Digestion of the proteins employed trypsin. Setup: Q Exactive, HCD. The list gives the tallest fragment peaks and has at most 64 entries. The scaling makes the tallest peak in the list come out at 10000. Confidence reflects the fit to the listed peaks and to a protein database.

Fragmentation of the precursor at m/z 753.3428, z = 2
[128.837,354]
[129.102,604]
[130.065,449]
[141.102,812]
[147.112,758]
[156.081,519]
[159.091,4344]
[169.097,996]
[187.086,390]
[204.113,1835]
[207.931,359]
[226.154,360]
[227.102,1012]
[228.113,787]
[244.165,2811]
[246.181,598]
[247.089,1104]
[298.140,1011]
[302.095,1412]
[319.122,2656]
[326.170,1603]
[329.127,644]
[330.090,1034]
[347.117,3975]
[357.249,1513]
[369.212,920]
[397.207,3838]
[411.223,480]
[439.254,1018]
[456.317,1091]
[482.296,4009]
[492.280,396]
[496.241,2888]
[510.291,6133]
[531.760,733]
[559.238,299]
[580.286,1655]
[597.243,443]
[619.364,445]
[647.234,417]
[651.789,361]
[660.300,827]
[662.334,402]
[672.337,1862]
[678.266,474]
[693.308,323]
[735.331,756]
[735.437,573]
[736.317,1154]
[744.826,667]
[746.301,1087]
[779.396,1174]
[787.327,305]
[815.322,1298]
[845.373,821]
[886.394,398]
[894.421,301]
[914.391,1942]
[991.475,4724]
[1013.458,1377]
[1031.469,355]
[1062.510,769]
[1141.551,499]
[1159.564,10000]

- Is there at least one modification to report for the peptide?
  Affirmative: carbamidomethylation on C2 and carbamidomethylation on C7.

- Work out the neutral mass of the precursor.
  Result 1504.671 Da; calc: (m/z − 1.00728) × 2.

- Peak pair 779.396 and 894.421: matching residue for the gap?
  The separation is 115.025, consistent with aspartate (D) at residue mass 115.027.

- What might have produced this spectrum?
  WC(cam)PAPDC(cam)HHVVK
Conf.: 99%
Alternatives: none in contention

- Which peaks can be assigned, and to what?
  129.102  y(1)-H2O
141.102  internal-PA-CO
147.112  y(1)
159.091  immonium W
169.097  internal-PA
246.181  y(2)
319.122  a(2)
329.127  internal-C(cam)PA
347.117  b(2)
496.241  y(8)++
531.760  y(9)++
580.286  y(10)++
619.364  y(5)
647.234  internal-PDC(cam)HH
651.789  y(11)-NH3++
660.300  y(11)++
678.266  internal-PAPDC(cam)H
744.826  precursor-NH3++
746.301  internal-PDC(cam)HHV
779.396  y(6)
894.421  y(7)
991.475  y(8)
1062.510  y(9)
1141.551  y(10)-H2O
1159.564  y(10)